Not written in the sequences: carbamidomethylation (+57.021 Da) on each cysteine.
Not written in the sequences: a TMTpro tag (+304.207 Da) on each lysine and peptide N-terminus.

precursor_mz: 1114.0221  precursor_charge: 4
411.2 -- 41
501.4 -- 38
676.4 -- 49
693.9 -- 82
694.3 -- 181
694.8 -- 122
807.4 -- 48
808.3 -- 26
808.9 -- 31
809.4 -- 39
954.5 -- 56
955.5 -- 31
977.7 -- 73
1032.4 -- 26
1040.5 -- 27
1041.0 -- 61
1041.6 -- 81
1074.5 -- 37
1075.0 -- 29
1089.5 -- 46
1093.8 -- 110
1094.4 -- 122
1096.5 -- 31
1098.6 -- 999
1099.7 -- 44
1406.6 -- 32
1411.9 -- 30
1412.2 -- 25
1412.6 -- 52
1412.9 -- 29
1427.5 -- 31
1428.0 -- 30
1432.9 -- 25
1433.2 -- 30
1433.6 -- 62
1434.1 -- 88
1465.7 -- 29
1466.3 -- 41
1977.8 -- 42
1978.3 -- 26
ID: LSGNMFSTGSGNTYAYGVM[+15.9949]DSGYRPNLSPEEAYDLGRR
Confidence in the match: 60%
Close rivals: anything else (40%)
Neutral mass: 4452.059 Da
Peak identities:
694.3,y12-H2O(2+) or y18(3+)
1041.6,b7
954.5,b6
676.4,b4
807.4,b5
501.4,y4
955.5,b6 M+1
808.9,y14(2+)
1040.5,y18(2+)
808.3,b5 M+1

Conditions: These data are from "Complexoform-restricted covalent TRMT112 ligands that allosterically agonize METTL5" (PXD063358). Source species: Homo sapiens. Recorded for this sample: strain: Ramos; material: cells; extract: streptavidin enrichment of probe-labelled proteins (protein-directed ABPP); method: TMT multiplex, MS3, Orbitrap; multiplexed conditions: DMSO or competitors FWG-1A, FWG-1B, FWG-2A, FWG-2B (50 µM, 3 h) followed by alkyne probes FWG-3A, FWG-3B, FWG-4A, FWG-4B (10 µM, 1 h); fraction: 08. The proteins had been digested by trypsin. How were the ions fragmented? By CID. Fragment m/z values are accurate only to about 0.5.